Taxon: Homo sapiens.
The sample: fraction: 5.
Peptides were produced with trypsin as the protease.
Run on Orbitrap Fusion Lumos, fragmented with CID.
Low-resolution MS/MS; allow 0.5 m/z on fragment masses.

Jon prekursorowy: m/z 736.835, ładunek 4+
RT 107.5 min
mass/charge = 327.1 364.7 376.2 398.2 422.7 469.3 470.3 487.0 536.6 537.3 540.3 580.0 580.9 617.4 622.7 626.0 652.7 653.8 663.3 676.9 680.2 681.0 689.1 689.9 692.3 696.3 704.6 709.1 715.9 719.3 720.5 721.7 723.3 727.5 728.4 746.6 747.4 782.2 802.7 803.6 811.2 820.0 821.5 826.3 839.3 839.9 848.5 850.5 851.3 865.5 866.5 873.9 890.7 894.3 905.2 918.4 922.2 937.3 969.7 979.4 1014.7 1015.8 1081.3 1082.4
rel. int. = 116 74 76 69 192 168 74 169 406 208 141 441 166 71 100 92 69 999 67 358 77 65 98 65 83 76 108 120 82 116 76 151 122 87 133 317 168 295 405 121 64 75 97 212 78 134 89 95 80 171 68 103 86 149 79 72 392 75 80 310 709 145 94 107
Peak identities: b4 327.1, y4^2 364.7, y1 376.2, b5 398.2, b6 469.3, y6^2 487.0, y7^2 536.6, b7 540.3, y8^2 580.0, y10^2 689.1, b15^2 727.5, y4 728.4, y11^2 746.6, y12^2 782.2, y19^3 802.7, y13^2 839.3, b18^2 894.3, b12 1081.3
Peptide candidates:
#1 [+42.0106]-AAAAAAAGDS[+79.9663]DSWDADAFSVEDPVRK[+229.1629] (55%)
#2 [+42.0106]-AAAAAAAGDSDS[+79.9663]WDADAFSVEDPVRK[+229.1629] (40%)
The doubt is over which residue is modified.
Protein match: Eukaryotic translation initiation factor 3 subunit J (EIF3J, O75822) | Residues: 2-27 | Neutral mass: 2943.311 Da